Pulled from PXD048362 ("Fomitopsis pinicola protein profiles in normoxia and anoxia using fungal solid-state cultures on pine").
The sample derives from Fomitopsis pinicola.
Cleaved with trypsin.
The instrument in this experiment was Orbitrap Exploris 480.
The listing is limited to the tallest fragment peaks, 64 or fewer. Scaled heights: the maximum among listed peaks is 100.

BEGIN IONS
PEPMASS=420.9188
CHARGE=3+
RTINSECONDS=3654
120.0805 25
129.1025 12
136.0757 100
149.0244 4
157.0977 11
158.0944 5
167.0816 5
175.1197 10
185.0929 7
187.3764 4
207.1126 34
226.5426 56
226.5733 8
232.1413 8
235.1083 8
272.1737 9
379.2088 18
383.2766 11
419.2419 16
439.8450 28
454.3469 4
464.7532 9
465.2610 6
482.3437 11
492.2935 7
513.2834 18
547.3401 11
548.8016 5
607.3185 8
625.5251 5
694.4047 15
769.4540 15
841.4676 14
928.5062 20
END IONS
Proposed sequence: RILVATDIFGR
Confidence: 99%
Error: -0.3 ppm
Share of listed intensity explained: 23%
Cleavages seen: 7 of 10
Order not fixed by the main ion series: R1-L3, A5-T6
Annotation: imm. F at 120.0805, y1-NH3 at 158.0944, y1 at 175.1197, y2 at 232.1413, y3 at 379.2088, b3 at 383.2766, a4 at 454.3469, b4 at 482.3437, y4 at 492.2935, y5 at 607.3185, b7 at 769.4540
Likely co-fragmented peptide: YAPSFFKFPR, 3+, precursor 420.56. Ions: b2 at 235.1083, y2 at 272.1737, y3 at 419.2419, y5 at 694.4047, y6 at 841.4676, y7 at 928.5062